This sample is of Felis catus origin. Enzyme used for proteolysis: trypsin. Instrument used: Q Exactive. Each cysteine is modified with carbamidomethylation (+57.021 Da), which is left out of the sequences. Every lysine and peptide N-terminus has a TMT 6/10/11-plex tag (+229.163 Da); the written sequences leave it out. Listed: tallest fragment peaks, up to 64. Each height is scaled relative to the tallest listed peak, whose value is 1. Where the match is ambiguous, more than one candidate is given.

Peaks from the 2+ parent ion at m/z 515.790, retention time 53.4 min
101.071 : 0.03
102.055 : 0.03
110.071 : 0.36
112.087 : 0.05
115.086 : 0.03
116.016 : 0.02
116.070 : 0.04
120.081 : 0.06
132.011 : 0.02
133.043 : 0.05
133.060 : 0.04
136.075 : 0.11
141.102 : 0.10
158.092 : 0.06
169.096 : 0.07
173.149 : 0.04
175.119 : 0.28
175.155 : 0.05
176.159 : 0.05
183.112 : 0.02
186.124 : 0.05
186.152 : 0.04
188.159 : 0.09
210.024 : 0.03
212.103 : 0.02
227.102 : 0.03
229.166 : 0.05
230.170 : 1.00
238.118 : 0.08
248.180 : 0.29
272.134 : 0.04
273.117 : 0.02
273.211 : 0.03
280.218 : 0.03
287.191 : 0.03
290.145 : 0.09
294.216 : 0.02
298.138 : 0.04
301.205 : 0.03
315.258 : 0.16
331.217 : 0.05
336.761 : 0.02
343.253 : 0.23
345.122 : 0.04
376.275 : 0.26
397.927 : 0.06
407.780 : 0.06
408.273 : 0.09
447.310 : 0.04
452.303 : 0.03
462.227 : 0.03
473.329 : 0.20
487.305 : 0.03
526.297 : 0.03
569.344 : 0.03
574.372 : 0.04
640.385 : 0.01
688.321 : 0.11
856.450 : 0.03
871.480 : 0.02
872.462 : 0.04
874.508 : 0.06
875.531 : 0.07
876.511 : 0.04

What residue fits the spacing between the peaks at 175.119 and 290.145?
The gap is 115.026, which matches asparagine (N) with deamidation, residue mass 115.027.

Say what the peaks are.
imm. E = 102.06; imm. R-NH3 = 112.09; y1-NH3 = 158.09; y1 = 175.12; tag ion = 230.17; y2-H2O = 272.13; y2-NH3 = 273.12; y2 = 290.15; a1 = 315.26; b1 = 343.25; y4 = 462.23; b3 = 569.34; b4 = 640.39; y6 = 688.32; b6 = 856.45

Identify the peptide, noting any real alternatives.
IPEATN(deam)R (near certain, 98%)

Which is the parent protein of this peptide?
Serpin family C member 1 (SERPINC1, A0ABI7WBG2), residues 117 to 123.

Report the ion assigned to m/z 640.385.
Peak at m/z 640.385, assigned b4: the first 4 residues (IPEA), charge 1+.

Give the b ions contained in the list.
b1, b3, b4 and b6.